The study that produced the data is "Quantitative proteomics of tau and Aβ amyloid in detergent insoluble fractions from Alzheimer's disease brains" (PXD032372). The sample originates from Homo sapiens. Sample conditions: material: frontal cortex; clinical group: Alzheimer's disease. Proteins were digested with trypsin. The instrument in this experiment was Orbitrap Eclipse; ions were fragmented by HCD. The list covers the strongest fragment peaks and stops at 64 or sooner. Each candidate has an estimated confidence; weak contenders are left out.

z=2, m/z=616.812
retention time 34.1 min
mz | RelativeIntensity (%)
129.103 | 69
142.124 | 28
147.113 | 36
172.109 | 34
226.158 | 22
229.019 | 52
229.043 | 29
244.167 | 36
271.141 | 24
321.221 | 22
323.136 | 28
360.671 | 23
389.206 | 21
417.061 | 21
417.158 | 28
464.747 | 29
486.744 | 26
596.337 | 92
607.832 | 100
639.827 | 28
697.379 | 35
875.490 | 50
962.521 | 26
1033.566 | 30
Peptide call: SSITM(ox)TPPASPK
Confidence in the match: 90%
Modifications: oxidation on M5; Elemental formula: C52H89N13O19S; Theoretical neutral mass: 1231.6118 Da; Intensity explained: 33%; Protein match: Ankyrin-3 (ANK3, Q12955); Protein positions: 1637-1648; Taxon: Homo sapiens; Precursor neutral mass: 1231.609 Da; Order not shown by the fragments: S1-T4, P7-S10
Annotated peaks: 129.103: y1-H2O+, 147.113: y1+, 244.167: y2+, 389.206: b4+, 596.337: y6+, 697.379: y7+